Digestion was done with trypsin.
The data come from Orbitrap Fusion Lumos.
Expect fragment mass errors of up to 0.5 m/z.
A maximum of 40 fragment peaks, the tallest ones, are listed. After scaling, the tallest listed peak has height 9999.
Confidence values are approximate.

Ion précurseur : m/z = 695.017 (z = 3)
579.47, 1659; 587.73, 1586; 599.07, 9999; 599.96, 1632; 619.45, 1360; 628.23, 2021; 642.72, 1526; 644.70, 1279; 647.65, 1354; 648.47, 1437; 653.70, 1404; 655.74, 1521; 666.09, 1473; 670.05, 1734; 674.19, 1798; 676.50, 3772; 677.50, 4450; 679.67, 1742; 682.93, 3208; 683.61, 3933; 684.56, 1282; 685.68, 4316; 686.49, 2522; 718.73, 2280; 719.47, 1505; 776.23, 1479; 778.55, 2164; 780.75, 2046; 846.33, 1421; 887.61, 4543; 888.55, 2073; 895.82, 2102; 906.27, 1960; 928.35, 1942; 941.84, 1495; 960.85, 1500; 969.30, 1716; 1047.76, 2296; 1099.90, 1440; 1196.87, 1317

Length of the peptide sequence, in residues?
20 amino acid residues.

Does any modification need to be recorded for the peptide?
Negative.

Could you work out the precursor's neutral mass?
2082.029 Da. Working: subtract the proton mass 1.00728 from the m/z, then multiply by 3.

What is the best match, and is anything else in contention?
SNAGGHSYLPPSHASVQVFK
Assignment confidence: secure, 99%

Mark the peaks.
y11++ (599.07) | y18+++ (628.23) | b13++ (653.70) | y12++ (655.74) | y7 (778.55) | y14++ (780.75) | b17++ (846.33) | b9 (887.61) | b9 M+1 (888.55) | b18++ (895.82) | y17++ (906.27) | y18++ (941.84) | b19++ (969.30)

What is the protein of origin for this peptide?
Ureidoglycolate hydrolase (SELMODRAFT_426826, D8SXM2), residues 119 to 138; the same sequence is also encoded elsewhere (other genes: 3).

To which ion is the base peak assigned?
m/z 599.07 is due to y11++, that is, the last 11 residues (PPSHASVQVFK), charge 2+.

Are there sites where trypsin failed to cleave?
Zero missed sites.

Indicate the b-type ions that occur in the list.
b9, b13, b17, b18 and b19.